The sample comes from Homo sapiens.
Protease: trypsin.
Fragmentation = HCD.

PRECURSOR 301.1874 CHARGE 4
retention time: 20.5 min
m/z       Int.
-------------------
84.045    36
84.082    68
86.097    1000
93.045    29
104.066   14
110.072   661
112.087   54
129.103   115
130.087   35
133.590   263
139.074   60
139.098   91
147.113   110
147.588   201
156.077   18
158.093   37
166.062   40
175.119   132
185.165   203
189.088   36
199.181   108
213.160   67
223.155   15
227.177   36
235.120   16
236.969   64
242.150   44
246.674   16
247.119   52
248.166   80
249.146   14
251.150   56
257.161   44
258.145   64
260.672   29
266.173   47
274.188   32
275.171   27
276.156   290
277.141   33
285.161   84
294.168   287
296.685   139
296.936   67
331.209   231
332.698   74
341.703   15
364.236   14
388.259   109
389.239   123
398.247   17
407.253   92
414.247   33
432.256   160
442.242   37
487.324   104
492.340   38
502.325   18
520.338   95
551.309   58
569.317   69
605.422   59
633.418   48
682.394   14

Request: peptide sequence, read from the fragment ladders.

The precursor is at m/z 301.1874, its charge is 4+, and its neutral mass is 1200.720 Da.

y-ion series, C-terminus onward, starting at 19.018 (water plus a proton):
y1 175.119: +156.101 = R
y2 274.188: +99.069 = V
y3 331.209: +57.021 = G
y4 432.256: +101.047 = T
y5 569.317: +137.061 = H
y6 682.394: +113.077 = L/I
Delta (MH+ - last y): 519.33 = a gap, not read here

For the b series, read from the N-terminus and start from a proton (1.007):
b2 294.168: +293.161 = a gap consistent with H + R
b3 407.253: +113.085 = L/I
b4 520.338: +113.085 = L/I
b5 633.418: +113.080 = L/I

Combined: {293.161}LLLHTGVR. These steps give only the mass of each gap. L = Leu or Ile.

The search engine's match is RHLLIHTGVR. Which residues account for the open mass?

The gap of 293.161 is RH, calculated 293.160.
Calculated mass 1200.720 Da; observed 1200.720 Da.

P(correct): 0.99
Peaks accounted for: y1 = 175.119 | y2 = 274.188 | y3 = 331.209 | y4 = 432.256 | y5 = 569.317 | y5(2+) = 285.161 | y6 = 682.394 | y6(2+) = 341.703 | y7(2+) = 398.247 | b2 = 294.168 | b2(2+) = 147.588 | b3 = 407.253 | b4 = 520.338 | b4(2+) = 260.672 | b5 = 633.418 | y1-17 = 158.093 | y2-17 = 257.161 | y4-18 = 414.247 | y5-18 = 551.309 | y6-18(2+) = 332.698 | b2-18 = 276.156 | b2-17 = 277.141 | b2-17(2+) = 139.074 | b3-18 = 389.239 | b4-18 = 502.325 | a2 = 266.173 | a4 = 492.340 | a5 = 605.422 | precursor-18(4+) = 296.685 | int. LL-28 = 199.181 | int. HL-28 = 223.155 | int. LL = 227.177 | int. HL = 251.150 | int. TGV = 258.145 | int. HLL = 364.236 | imm. L/I = 86.097 | imm. H = 110.072 | imm. R-17 = 112.087 | precursor-18(4+) 13C = 296.936